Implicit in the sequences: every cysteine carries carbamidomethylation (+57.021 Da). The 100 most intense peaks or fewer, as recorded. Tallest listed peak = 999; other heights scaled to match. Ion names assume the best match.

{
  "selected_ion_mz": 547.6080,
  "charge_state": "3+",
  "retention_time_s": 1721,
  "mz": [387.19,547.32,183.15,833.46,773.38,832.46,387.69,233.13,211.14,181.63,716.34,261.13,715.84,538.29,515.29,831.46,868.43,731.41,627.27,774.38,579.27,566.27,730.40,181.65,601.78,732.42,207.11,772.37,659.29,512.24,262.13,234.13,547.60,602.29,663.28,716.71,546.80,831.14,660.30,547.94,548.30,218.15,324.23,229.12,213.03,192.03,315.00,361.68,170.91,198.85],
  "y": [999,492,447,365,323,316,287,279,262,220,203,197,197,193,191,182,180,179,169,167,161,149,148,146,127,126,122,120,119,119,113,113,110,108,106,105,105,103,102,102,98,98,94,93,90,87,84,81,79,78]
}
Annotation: y_6+ at 773.38, y_6++ at 387.19, y_10++ at 566.27, y_11++ +A at 601.78, y_12++ +D at 659.29, y_13++ +L at 715.84, y_14++ +L at 772.37, b_2+ +PL at 211.14, b_3+ +L at 324.23, b_9+ at 868.43, a_2+ at 183.15, p+++ at 547.60, int(LD) at 229.12, int(PREED) at 627.27, y_6++ iso1 at 387.69, y_13++ iso1 at 716.34, y_6+ iso1 at 774.38
Assignment: PLLDASGVDPREEDK, probability 90%
Mods: none; Error: -1.9 ppm; Share of listed intensity explained: 44%; Backbone bonds with an ion: 6 of 14; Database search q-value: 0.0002; From protein: Cell division control protein 48 (CDC48, P25694); Species: Saccharomyces cerevisiae

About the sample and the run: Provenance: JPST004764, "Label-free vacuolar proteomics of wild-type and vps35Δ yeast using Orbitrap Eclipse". The analysed material came from Saccharomyces cerevisiae. Conditions of this sample: strain: BY4741; material: isolated vacuoles; genotype: vps35 deletion; time: stationary phase. Proteins were proteolysed with trypsin. The mass spectrometer used was Orbitrap Eclipse, with HCD as the fragmentation method.